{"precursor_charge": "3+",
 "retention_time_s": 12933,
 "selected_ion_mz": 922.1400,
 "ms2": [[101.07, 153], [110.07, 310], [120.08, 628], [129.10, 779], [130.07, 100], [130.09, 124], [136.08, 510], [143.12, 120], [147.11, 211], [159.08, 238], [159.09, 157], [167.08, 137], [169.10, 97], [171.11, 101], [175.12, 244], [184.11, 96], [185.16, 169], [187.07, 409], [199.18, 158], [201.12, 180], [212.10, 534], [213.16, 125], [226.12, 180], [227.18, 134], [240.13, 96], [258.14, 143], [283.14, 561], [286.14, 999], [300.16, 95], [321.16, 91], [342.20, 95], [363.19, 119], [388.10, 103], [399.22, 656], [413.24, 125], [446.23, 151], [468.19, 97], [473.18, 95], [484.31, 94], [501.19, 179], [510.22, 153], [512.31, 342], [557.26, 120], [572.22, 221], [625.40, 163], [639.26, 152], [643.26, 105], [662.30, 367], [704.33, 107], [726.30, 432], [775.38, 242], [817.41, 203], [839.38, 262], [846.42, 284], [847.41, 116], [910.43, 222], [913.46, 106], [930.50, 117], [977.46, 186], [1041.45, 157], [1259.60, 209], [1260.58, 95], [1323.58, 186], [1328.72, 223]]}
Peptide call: DAVLLLFANKQDLPNAMAISEM(+15.99)TDK
Reliability: near certain, 99%
PTMs: oxidation on M22 | Chemical formula: C120H198N30O40S2 | Bonds covered: 15 of 24 | Observed mass: 2763.398 Da
Marked peaks: b3 = 286.14 | y1-H2O = 129.10 | b4 = 399.22 | imm F = 120.08 | internal PNA = 283.14 | internal PN = 212.10 | y6 = 726.30 | b2 = 187.07 | y12(2+) = 662.30 | b5 = 512.31 | y8-CH4SO = 846.42 | y7 = 839.38 | y7-CH4SO = 775.38 | a2 = 159.08 | b12 = 1328.72 | y8 = 910.43 | y1 = 147.11 | y12-CH4SO = 1259.60 | y9-CH4SO = 977.46 | y12 = 1323.58 | internal IS = 201.12 | internal VL-CO = 185.16 | b6 = 625.40 | internal LL-CO = 199.18 | y9 = 1041.45 | imm Q = 101.07 | y4 = 510.22 | y5 = 639.26 | y4-CH4SO = 446.23 | a3 = 258.14 | internal LL = 227.18 | internal VL = 213.16 | y1-NH3 = 130.09 | internal AV-CO = 143.12 | y3 = 363.19 | internal AV = 171.11 | internal PN-CO = 184.11 | a5 = 484.31

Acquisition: The sample under study is from Homo sapiens. The sample: material: primary fibroblasts; treatment: interleukin 1-beta; extract: cytoplasmic fraction; method: Q Exactive, data-dependent, label-free. The proteins underwent trypsin digestion. The data were collected using HCD fragmentation.